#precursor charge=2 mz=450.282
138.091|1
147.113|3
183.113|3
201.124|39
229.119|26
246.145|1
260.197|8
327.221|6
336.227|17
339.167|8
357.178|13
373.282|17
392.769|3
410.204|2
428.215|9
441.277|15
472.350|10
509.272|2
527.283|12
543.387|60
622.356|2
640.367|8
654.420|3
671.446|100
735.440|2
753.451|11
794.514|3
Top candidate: DLQAVILK - 99%
Elemental formula: C41H74N10O12; Intensity explained: 97%; Bonds covered: 7 of 7
Matched peaks: 671.446: y6 | 543.387: y5 | 201.124: a2 | 229.119: b2 | 373.282: y3 | 336.227: y6++ | 441.277: precursor-H2O++ | 357.178: b3 | 527.283: b5 | 753.451: b7 | 472.350: y4 | 428.215: b4 | 260.197: y2 | 640.367: b6 | 339.167: b3-H2O | 654.420: y6-NH3 | 147.113: y1 | 392.769: y7++ | 735.440: b7-H2O | 622.356: b6-H2O | 509.272: b5-H2O | 410.204: b4-H2O

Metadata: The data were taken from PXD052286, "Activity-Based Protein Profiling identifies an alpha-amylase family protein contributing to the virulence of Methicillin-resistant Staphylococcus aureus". This sample is of Staphylococcus aureus origin. The enzyme used for digestion was trypsin. Setup: LTQ Orbitrap, CID.